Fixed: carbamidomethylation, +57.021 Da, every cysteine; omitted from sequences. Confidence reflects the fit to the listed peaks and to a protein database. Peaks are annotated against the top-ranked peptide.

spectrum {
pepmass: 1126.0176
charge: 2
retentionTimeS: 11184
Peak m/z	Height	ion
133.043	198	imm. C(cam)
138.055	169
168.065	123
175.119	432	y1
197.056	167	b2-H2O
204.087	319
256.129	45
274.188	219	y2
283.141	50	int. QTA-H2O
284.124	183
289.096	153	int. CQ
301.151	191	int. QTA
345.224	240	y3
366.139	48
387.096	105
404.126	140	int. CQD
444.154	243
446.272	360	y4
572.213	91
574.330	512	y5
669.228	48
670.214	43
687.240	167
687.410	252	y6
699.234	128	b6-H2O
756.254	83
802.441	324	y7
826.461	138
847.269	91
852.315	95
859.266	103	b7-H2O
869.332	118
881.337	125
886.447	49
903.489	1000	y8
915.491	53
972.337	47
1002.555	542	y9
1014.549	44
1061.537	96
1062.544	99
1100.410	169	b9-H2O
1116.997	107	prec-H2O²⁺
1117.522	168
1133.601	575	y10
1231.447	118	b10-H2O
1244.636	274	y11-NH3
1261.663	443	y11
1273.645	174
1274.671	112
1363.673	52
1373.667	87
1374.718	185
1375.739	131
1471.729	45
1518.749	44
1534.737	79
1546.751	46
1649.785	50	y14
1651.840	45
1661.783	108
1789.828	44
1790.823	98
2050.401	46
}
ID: (+42.01)-GDVCQDCIQMVTDIQTAVR (confidence 99%)
Modifications: acetylation on the N-terminus
Theoretical neutral mass: 2250.0079 Da
Error: +5.7 ppm
Matched intensity: 62%
Bond coverage: 12 of 18
Protein match: Prosaposin (PSAP, P07602)
Organism: Homo sapiens
Measured neutral mass: 2250.021 Da

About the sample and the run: The sample derives from Homo sapiens. Sample details: material: breast tumour tissue (FFPE) spiked with super-SILAC mix. The technique used to fragment the peptides was HCD.